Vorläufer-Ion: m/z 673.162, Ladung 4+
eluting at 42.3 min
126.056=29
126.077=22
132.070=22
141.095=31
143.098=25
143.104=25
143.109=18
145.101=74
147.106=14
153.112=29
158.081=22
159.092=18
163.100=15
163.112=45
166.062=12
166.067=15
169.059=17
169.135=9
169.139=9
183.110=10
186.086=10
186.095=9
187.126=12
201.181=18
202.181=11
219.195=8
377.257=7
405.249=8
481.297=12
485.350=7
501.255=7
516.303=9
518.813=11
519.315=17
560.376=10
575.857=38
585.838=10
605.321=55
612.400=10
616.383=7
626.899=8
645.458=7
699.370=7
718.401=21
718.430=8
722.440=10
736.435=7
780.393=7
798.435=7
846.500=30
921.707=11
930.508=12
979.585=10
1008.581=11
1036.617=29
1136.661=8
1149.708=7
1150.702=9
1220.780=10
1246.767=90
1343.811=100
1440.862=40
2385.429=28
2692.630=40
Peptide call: [+304.2054]-GQDIK[+304.2054]VPPPLPQFGRK[+304.2054]
Confidence: near certain
Lower-ranked matches: -
Elemental formula: C103[13C]21H205N32[15N]3O30
Calculated monoisotopic mass: 2688.6207 Da
Cleavages seen: 8 of 15
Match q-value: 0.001
Protein match: Creatine kinase S-type, mitochondrial (Ckmt2, Q6P8J7)
Residues: 404-419
Measured neutral mass: 2688.619 Da
Order not fixed by the main ion series: G1-D3, P11-K16
Assignments: 1343.811 y9, 1246.767 y8, 605.321 b3, 1440.862 y10, 575.857 b5^2, 1036.617 y6, 718.401 b4, 518.813 y6^2, 722.440 b8^2, 1150.702 b5, 405.249 internal-PPPL, 1149.708 y7, 616.383 b6-18^2, 645.458 internal-IK[+304.2054]V

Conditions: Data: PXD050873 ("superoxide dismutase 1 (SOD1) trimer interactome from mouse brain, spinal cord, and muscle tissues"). Sample origin: Mus musculus. Conditions of this sample: genotype: wild type; material: skeletal muscle; extract: bead-bound proteins from SOD1 pull-down. Proteins were subjected to digestion with trypsin. Mass spectrometer: 5800 TOF/TOF.